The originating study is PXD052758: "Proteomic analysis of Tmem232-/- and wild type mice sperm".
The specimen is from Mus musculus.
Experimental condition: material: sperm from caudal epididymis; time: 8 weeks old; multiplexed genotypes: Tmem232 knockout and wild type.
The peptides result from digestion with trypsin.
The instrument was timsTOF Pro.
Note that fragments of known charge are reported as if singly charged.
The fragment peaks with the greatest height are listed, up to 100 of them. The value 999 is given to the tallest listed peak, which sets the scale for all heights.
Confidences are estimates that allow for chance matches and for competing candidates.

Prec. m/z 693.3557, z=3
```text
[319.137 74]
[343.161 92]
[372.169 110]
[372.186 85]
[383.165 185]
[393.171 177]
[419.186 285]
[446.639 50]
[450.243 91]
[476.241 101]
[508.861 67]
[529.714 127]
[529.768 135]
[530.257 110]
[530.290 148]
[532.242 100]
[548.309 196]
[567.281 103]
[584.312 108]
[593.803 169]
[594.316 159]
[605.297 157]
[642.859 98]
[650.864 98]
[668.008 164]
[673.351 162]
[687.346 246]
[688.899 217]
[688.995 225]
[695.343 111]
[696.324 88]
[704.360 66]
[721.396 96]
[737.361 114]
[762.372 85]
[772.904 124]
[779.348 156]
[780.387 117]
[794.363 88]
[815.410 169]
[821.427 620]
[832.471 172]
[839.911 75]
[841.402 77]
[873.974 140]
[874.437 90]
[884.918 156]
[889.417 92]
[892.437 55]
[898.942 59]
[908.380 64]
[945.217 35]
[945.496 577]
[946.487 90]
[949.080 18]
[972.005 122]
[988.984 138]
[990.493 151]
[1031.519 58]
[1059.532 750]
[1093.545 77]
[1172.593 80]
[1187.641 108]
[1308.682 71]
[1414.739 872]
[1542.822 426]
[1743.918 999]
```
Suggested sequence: TSFTVQDLKPFTEYVFR (99%)
Theoretical neutral mass: 2077.0520 Da
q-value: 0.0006
Taxon: Mus musculus
Stretches of unproven order: T1-S2, F3-T4, P10-E13, Y14-R17
Peak annotations:
| m/z | ion |
|---|---|
| 584.312 | y4 |
| 529.768 | y8^2 |
| 1414.739 | y11 |
| 1542.822 | y12 |
| 821.427 | y13^2 |
| 945.496 | y15^2 |
| 779.348 | b7 |
| 892.437 | b8 |
| 695.343 | y5-18 |
| 696.324 | y5-17 |
| 419.186 | b4-18 |
| 874.437 | b8-18 |
| 687.346 | prec-18^3 |
| 343.161 | internal-VQD |